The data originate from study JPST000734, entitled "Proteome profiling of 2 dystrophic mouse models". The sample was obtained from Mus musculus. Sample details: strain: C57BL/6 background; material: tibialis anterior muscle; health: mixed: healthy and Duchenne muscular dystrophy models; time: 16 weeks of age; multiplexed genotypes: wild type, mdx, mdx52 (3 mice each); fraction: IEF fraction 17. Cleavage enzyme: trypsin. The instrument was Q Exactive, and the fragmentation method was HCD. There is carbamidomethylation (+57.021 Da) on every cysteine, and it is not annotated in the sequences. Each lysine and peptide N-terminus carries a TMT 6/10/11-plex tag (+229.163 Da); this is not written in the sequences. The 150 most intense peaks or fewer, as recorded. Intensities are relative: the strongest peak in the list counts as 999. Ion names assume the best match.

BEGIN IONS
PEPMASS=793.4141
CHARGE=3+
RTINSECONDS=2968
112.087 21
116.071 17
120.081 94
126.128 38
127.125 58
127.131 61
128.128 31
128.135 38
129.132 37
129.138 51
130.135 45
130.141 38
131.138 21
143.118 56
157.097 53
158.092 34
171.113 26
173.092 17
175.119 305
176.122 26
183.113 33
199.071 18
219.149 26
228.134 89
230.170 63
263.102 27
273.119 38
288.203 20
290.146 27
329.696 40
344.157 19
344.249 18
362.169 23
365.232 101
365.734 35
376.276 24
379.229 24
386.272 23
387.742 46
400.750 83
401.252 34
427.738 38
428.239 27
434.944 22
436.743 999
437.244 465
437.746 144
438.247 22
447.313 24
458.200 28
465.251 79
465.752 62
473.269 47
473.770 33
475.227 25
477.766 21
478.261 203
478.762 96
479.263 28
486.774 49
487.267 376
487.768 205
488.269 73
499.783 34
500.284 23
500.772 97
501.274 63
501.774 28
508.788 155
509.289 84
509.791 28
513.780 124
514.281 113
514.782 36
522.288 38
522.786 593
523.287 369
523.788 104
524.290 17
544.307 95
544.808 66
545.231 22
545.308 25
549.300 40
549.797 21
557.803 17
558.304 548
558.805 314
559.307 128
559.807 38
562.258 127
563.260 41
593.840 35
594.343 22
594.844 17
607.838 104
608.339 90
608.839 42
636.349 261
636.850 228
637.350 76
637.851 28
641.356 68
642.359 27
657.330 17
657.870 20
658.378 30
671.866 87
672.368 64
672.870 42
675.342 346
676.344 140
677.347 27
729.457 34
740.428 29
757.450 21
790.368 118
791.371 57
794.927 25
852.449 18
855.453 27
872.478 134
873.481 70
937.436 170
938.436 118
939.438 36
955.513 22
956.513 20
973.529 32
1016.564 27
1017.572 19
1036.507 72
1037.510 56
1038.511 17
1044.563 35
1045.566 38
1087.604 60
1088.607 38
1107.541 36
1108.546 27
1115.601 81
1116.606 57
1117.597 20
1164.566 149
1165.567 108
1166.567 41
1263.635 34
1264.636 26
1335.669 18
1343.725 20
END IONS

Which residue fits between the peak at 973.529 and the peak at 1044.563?
The difference is 71.034, which corresponds to alanine (A), residue mass 71.037.

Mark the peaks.
112.09 -> immonium R-NH3, 120.08 -> immonium F, 126.13 -> reporter, 127.13 -> reporter, 127.13 -> reporter, 128.13 -> reporter, 128.14 -> reporter, 129.13 -> reporter, 129.14 -> reporter, 130.14 -> reporter, 130.14 -> reporter, 131.14 -> reporter, 143.12 -> int(AV-CO), 157.10 -> int(GV), 158.09 -> y(1)-NH3, 171.11 -> int(AV), 173.09 -> int(TA), 175.12 -> y(1), 176.12 -> y(1) isotope, 228.13 -> int(AVG), 230.17 -> tag ion, 263.10 -> int(FD), 273.12 -> y(2)-NH3, 290.15 -> y(2), 329.70 -> b(5)^2+, 344.16 -> y(3)-NH3, 362.17 -> int(VFD), 379.23 -> b(6)^2+, 386.27 -> b(1), 427.74 -> b(7)-H2O^2+, 428.24 -> b(7)-H2O^2+ isotope, 436.74 -> b(7)^2+, 437.24 -> b(7)^2+ isotope, 437.75 -> b(7)^2+ 2nd isotope, 438.25 -> b(7)^2+ 3rd isotope, 458.20 -> y(4)-NH3, 475.23 -> y(4), 478.26 -> b(8)-H2O^2+, 478.76 -> b(8)-H2O^2+ isotope, 479.26 -> b(8)-H2O^2+ 2nd isotope, 487.27 -> b(8)^2+, 487.77 -> b(8)^2+ isotope, 488.27 -> b(8)^2+ 2nd isotope, 513.78 -> b(9)-H2O^2+, 514.28 -> b(9)-H2O^2+ isotope, 514.78 -> b(9)-H2O^2+ 2nd isotope, 522.79 -> b(9)^2+, 523.29 -> b(9)^2+ isotope, 523.79 -> b(9)^2+ 2nd isotope, 524.29 -> b(9)^2+ 3rd isotope, 545.23 -> y(5)-NH3, 549.30 -> b(10)-H2O^2+, 549.80 -> b(10)-H2O^2+ isotope, 558.30 -> b(10)^2+, 558.81 -> b(10)^2+ isotope, 559.31 -> b(10)^2+ 2nd isotope, 559.81 -> b(10)^2+ 3rd isotope, 562.26 -> y(5), 563.26 -> y(5) isotope, 607.84 -> b(11)^2+, 608.34 -> b(11)^2+ isotope, 608.84 -> b(11)^2+ 2nd isotope, 636.35 -> b(12)^2+, 636.85 -> b(12)^2+ isotope, 637.35 -> b(12)^2+ 2nd isotope, 637.85 -> b(12)^2+ 3rd isotope, 641.36 -> b(5)-NH3, 642.36 -> b(5)-NH3 isotope, 657.33 -> y(6)-H2O, 658.38 -> b(5), 671.87 -> b(13)^2+, 672.37 -> b(13)^2+ isotope, 672.87 -> b(13)^2+ 2nd isotope, 675.34 -> y(6), 676.34 -> y(6) isotope, 677.35 -> y(6) 2nd isotope, 729.46 -> a(6), 740.43 -> b(6)-NH3, 757.45 -> b(6), 790.37 -> y(7), 791.37 -> y(7) isotope, 852.45 -> b(16)^2+, 855.45 -> b(7)-NH3, 872.48 -> b(7), 873.48 -> b(7) isotope, 937.44 -> y(8), 938.44 -> y(8) isotope, 939.44 -> y(8) 2nd isotope, 955.51 -> b(8)-H2O, 956.51 -> b(8)-H2O isotope, 973.53 -> b(8), 1016.56 -> a(9), 1017.57 -> a(9) isotope, 1036.51 -> y(9), 1037.51 -> y(9) isotope, 1038.51 -> y(9) 2nd isotope, 1044.56 -> b(9), 1045.57 -> b(9) isotope, 1087.60 -> a(10), 1088.61 -> a(10) isotope, 1107.54 -> y(10), 1108.55 -> y(10) isotope, 1115.60 -> b(10), 1116.61 -> b(10) isotope, 1164.57 -> y(11), 1165.57 -> y(11) isotope, 1166.57 -> y(11) 2nd isotope, 1263.64 -> y(12), 1264.64 -> y(12) isotope

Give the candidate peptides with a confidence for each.
1. RGTGGVDTAAVGAVFDISNADR	99%

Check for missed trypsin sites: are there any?
The number of missed sites is 1: after R1.

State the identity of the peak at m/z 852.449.
m/z 852.449, ion b(16)^2+, the first 16 residues (RGTGGVDTAAVGAVFD), charge 2+.